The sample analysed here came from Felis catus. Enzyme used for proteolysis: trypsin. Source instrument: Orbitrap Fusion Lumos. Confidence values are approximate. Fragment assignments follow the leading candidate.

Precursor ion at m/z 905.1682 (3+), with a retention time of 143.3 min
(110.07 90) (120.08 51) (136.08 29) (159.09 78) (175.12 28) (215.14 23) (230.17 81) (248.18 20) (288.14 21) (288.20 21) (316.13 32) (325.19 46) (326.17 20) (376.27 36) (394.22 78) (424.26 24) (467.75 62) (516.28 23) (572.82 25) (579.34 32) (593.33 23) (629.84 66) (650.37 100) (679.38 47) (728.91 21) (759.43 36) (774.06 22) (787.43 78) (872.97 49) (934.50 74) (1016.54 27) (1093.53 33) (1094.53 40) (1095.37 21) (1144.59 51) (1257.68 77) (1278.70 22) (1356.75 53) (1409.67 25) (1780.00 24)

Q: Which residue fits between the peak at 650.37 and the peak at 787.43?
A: The spacing comes out at 137.06. That corresponds to histidine (H), residue mass 137.06.

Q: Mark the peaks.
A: b4 (650.37), H immonium (110.07), tag ion (230.17), b5 2+ (394.22), b5 (787.43), y11 (1257.68), b6 (934.50), b9 2+ (629.84), b6 2+ (467.75), y12 (1356.75), F immonium (120.08), y10 (1144.59), b10 2+ (679.38), internal PIN (325.19), a5 (759.43), b3 (579.34), Y immonium (136.08), y1 (175.12), y9 (1016.54), b8 2+ (572.82), internal PINV (424.26), y16 (1780.00), b7 2+ (516.28), y2 (288.20), b11 2+ (728.91)

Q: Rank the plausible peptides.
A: (tmt)-SVYAHFPINVVIQENGSLVEIR, 0.99

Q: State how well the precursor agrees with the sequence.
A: Calc. m/z 905.1673, error +1.0 ppm.

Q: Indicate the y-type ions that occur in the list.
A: y1, y2, y9, y10, y11, y12 and y16.